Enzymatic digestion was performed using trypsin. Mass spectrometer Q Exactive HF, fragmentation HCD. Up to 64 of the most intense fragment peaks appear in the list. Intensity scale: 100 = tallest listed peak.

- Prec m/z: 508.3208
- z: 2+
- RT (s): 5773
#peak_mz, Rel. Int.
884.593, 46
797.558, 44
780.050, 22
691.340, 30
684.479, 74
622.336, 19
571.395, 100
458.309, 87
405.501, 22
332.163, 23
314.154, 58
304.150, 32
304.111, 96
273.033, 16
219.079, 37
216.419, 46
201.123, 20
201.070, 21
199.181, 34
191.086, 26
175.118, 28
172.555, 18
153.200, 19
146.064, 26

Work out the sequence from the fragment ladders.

Precursor m/z 508.3208 at 2+ works out to 1014.627 Da neutral mass.

y ladder, read from the C-terminal end, beginning with water plus a proton (19.018):
y1 175.118: +156.100 = R
y 458.309: +283.191 = an open gap
y 571.395: +113.086 = L/I
y 684.479: +113.084 = L/I
y 797.558: +113.079 = L/I
y 884.593: +87.035 = S
Between the last y ion and the whole peptide (MH+): 131.04 = M

Beginning at a proton (1.007), read the b ions from the N-terminus:
b2 219.079: +218.072 = perhaps A + M(+15.99), or M + S (order unknown)
b3 332.163: +113.084 = L/I

The steps fix MSLLL<gap 283.191>R, where a mass stands for residues that they leave open. Mass does not tell L from I, so L stands for either.

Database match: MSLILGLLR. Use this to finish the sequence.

Gap 283.191 -> GLL (283.190)
Peptide mass: 1014.626 Da (calculated).

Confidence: 0.99
Peak annotations: {"y1": 175.118, "y4": 458.309, "y5": 571.395, "y6": 684.479, "y7": 797.558, "y8": 884.593, "b2": 219.079, "b3": 332.163, "b2-H2O": 201.070, "b3-H2O": 314.154, "a2": 191.086, "internal SL": 201.123}